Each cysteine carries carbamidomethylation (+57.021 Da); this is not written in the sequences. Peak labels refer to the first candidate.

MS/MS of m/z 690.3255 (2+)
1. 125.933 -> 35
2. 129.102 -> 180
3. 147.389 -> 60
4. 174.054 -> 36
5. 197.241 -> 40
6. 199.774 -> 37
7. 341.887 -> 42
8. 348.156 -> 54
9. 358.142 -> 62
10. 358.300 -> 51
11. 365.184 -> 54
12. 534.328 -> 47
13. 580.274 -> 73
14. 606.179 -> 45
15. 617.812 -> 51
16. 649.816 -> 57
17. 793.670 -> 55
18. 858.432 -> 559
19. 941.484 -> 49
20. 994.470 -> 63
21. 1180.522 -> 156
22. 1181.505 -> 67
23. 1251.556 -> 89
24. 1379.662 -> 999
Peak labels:
m/z 129.10: y1-H2O+
m/z 1180.52: y10+
m/z 1251.56: y11+
m/z 580.27: y4+
m/z 365.18: y2+
m/z 348.16: y2-NH3+
Best match: KAGEGEDLSQW[+31.9898]K
Chance of being right: 0.40
Alternatives: another sequence or form (0.60)
Measured neutral mass: 1378.636 Da

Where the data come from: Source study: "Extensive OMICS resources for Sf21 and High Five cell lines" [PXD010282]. The study's record names Spodoptera frugiperda and Trichoplusia ni. Sample details: strain: High Five; material: cells; extract: tryptic peptides, high pH reversed-phase prefractionated; method: MaxQuant Andromeda peak list, HCD FTMS. The enzyme used for digestion was trypsin. Processing: isotope clusters collapsed and converted to charge 1; other peaks left as measured.